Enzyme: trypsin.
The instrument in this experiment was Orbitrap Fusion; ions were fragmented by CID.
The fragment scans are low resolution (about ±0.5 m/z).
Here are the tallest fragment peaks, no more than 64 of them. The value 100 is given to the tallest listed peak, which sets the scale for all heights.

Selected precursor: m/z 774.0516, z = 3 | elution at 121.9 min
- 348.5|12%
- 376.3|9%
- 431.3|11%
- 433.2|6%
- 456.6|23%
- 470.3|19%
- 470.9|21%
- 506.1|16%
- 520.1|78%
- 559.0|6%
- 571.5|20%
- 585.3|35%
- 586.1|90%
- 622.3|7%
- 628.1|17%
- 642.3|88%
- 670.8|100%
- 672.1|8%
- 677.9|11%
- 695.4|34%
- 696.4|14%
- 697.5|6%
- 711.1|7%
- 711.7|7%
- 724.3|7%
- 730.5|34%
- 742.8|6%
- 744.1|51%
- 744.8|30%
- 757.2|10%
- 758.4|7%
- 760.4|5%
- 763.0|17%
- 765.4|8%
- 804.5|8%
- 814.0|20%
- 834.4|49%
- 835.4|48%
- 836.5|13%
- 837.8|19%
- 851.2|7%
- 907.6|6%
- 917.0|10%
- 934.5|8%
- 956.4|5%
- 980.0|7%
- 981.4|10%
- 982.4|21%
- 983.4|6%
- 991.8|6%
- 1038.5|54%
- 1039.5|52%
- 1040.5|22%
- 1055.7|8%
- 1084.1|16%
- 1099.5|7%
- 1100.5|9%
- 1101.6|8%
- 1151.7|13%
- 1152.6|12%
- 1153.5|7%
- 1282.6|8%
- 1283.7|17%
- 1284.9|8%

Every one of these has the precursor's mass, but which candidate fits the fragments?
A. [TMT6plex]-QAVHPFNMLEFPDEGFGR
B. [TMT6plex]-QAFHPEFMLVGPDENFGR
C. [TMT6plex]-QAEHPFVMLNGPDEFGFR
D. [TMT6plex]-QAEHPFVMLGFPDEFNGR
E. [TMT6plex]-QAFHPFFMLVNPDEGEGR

Answer: D
Count of matched b and y ions: 1 for A, 6 for B, 10 for C, 15 for D and 3 for E.

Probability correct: 99%
Fragment ions:
670.8: b10++
642.3: y11++ or b9++
520.1: y9++ or b7++
1038.5: y9 or b7
744.1: b11++
834.4: y7
585.3: b8++
695.4: b4
982.4: y17++
470.3: b6++
696.4: b4 13C
1151.7: y10 or b8-H2O
348.5: b4++
981.4: y8
804.5: y14-H2O++
622.3: y5